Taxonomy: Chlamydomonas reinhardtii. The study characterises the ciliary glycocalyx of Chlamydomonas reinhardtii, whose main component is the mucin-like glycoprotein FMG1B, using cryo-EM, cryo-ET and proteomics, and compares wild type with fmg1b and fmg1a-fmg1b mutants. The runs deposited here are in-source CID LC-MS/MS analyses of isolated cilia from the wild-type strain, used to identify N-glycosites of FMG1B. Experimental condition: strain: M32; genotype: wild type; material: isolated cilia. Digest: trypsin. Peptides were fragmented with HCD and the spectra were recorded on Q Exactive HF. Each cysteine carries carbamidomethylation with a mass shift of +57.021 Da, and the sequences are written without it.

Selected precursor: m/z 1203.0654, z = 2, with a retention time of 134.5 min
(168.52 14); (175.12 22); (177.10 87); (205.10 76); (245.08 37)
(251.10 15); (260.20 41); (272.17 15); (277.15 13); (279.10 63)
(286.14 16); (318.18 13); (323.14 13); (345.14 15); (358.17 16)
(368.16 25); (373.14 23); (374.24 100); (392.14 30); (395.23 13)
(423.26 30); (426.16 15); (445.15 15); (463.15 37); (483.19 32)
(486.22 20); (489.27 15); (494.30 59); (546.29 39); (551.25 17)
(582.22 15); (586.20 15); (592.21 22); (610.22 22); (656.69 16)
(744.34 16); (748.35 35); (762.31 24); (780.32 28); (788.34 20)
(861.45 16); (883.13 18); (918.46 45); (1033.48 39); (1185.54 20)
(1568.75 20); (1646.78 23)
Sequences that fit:
* GFYDLYGEDALKDGISDGN[Deamidated]GGLK [confident]
Mods: deamidation on N19
Elemental formula: C106H157N25O39
Calculated monoisotopic mass: 2404.1071 Da
Precursor error: +3.8 ppm
Share of listed intensity explained: 56%
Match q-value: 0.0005
Measured neutral mass: 2404.116 Da
Annotation:
(168.52 14) (?); (175.12 22) (?); (177.10 87) (a2); (205.10 76) (b2); (245.08 37) (internal-ED)
(251.10 15) (internal-YD-28); (260.20 41) (y2); (272.17 15) (?); (277.15 13) (internal-LY); (279.10 63) (internal-YD)
(286.14 16) (internal-DGI); (318.18 13) (?); (323.14 13) (?); (345.14 15) (?); (358.17 16) (?)
(368.16 25) (b3); (373.14 23) (internal-GEDA); (374.24 100) (y4); (392.14 30) (?); (395.23 13) (?)
(423.26 30) (?); (426.16 15) (?); (445.15 15) (?); (463.15 37) (?); (483.19 32) (b4)
(486.22 20) (?); (489.27 15) (y5); (494.30 59) (?); (546.29 39) (y6); (551.25 17) (?)
(582.22 15) (?); (586.20 15) (?); (592.21 22) (?); (610.22 22) (?); (656.69 16) (?)
(744.34 16) (b13^2+); (748.35 35) (y8); (762.31 24) (?); (780.32 28) (?); (788.34 20) (?)
(861.45 16) (?); (883.13 18) (?); (918.46 45) (y10); (1033.48 39) (y11); (1185.54 20) (?)
(1568.75 20) (?); (1646.78 23) (y17)